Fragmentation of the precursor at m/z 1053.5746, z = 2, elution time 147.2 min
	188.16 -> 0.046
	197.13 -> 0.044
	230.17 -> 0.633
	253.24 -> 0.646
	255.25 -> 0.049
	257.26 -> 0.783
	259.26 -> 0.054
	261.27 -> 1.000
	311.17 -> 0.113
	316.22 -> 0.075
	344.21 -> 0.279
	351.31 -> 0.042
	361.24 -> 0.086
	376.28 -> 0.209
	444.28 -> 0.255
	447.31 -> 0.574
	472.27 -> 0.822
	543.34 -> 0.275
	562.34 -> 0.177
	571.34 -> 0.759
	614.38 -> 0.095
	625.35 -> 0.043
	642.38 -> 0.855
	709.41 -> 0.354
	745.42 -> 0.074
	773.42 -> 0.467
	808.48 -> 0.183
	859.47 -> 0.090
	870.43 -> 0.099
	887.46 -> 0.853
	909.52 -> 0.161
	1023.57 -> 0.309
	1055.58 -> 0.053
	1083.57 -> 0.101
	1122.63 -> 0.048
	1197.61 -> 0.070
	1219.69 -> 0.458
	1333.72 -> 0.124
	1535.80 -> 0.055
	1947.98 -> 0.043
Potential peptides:
* [+229.1629]-NQVAMNPVNTVFDAK[+229.1629] | 99%
Formula: C87[13C]8H154N22[15N]2O27S; Precursor mass error: +0.1 ppm; Bond coverage: 14 of 14; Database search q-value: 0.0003; Precursor neutral mass: 2105.135 Da; Order taken from the database: none
Fragment ions:
376.28: y1
447.31: y2
562.34: y3
709.41: y4
808.48: y5
909.52: y6
1023.57: y7
1122.63: y8
1219.69: y9
1333.72: y10
1535.80: y12
344.21: b1
472.27: b2
571.34: b3
642.38: b4
773.42: b5
887.46: b6
625.35: b4-NH3
870.43: b6-NH3
316.22: a1
444.28: a2
543.34: a3
614.38: a4
745.42: a5
859.47: a6
197.13: int(PV)
311.17: int(NPV)
230.17: intact tag

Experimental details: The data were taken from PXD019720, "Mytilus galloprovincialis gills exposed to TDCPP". The sample was prepared from Mytilus galloprovincialis. Sample details: run type: fraction series; material: gills; mixed conditions: control, solvent control (acetone) and TDCPP 10 µg/L at 7 and 28 days; extract: high pH reversed-phase peptide fraction; fraction: fraction 6. Peptides were generated by digestion with trypsin. Note that the instrument was LTQ Orbitrap Elite.